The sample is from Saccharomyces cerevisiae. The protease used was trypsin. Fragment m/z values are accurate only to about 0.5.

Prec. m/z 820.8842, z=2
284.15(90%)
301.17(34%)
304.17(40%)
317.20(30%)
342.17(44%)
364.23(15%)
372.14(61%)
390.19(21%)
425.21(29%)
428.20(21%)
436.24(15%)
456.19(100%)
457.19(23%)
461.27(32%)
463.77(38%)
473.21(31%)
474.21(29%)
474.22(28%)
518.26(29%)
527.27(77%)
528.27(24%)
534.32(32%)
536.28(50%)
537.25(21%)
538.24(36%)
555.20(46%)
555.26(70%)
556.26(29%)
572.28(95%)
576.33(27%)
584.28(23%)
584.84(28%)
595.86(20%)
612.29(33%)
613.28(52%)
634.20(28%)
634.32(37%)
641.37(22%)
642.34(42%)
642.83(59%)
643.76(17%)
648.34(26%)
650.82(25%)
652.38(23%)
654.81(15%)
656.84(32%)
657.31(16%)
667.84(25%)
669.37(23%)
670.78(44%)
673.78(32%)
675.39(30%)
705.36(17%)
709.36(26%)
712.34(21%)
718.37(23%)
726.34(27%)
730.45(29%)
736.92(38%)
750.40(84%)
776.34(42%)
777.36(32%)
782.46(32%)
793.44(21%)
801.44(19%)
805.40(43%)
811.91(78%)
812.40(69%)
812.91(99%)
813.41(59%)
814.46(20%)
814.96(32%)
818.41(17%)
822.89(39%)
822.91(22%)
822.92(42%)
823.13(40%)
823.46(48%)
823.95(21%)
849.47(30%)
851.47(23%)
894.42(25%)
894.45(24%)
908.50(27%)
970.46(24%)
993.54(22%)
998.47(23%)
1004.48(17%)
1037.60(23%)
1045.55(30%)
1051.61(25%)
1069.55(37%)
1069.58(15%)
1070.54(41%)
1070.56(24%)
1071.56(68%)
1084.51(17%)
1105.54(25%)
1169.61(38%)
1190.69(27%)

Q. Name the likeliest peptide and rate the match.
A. WNGDVGYVTLEEMK [0.99]

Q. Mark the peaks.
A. 284.15 -> b2-NH3 | 301.17 -> b2 | 390.19 -> y3-NH3 | 425.21 -> y7(2+) | 456.19 -> b4-NH3 | 457.19 -> b4-NH3 M+1 | 473.21 -> b4 | 518.26 -> y4-H2O | 536.28 -> y4 | 537.25 -> y4 M+1 | 555.26 -> b5-NH3 | 556.26 -> b5-NH3 M+1 | 572.28 -> b5 | 584.84 -> y10(2+) | 612.29 -> b6-NH3 | 642.34 -> y11(2+) | 750.40 -> y6 | 811.91 -> precursor-H2O(2+) | 849.47 -> y7 | 1069.55 -> y9 | 1105.54 -> b10

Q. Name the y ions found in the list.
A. y4, y6, y7, y9, y10 and y11.